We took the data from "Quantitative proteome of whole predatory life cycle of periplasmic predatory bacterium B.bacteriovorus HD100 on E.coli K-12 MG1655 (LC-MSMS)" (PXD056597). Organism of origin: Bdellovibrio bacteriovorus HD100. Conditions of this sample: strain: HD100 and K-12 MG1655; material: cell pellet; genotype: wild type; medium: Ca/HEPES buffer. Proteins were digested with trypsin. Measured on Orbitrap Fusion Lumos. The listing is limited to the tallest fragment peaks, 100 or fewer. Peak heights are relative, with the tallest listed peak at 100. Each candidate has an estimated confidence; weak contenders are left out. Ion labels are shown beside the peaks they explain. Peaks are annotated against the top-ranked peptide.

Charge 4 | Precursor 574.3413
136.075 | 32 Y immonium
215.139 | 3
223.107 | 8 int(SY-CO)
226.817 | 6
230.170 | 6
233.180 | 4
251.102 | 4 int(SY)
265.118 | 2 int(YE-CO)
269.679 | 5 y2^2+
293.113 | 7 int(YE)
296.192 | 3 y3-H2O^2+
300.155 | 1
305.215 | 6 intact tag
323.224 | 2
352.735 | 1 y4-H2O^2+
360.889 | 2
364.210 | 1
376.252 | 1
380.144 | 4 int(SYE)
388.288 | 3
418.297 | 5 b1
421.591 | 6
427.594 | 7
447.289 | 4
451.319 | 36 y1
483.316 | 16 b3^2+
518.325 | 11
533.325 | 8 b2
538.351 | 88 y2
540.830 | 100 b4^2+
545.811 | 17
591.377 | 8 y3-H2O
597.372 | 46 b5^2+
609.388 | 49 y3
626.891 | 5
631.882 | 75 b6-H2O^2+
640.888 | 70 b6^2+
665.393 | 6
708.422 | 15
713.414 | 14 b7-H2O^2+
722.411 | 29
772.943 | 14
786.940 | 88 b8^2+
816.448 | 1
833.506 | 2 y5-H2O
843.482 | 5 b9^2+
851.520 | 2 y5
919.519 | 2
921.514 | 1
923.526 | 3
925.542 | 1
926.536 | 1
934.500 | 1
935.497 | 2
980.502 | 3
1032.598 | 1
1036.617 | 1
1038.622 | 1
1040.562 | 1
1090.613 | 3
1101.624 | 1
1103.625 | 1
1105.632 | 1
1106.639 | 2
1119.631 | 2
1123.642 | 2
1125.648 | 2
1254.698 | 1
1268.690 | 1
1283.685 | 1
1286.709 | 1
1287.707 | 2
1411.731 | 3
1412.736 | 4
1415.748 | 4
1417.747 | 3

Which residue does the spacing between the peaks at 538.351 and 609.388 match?
The residue matching the gap of 71.037 is alanine (A), residue mass 71.037.

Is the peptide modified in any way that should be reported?
Yes. To report: a TMTpro tag on the N-terminus, a TMTpro tag on K3 and a TMTpro tag on K12.

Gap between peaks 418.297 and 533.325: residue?
Between the peaks lies a gap of 115.028, matching aspartate (D), for which the residue mass is 115.027.

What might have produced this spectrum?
{"(tmtpro)-LDK(tmtpro)DISYELASK(tmtpro)": "99%"}

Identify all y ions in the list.
y1, y2, y3 and y5.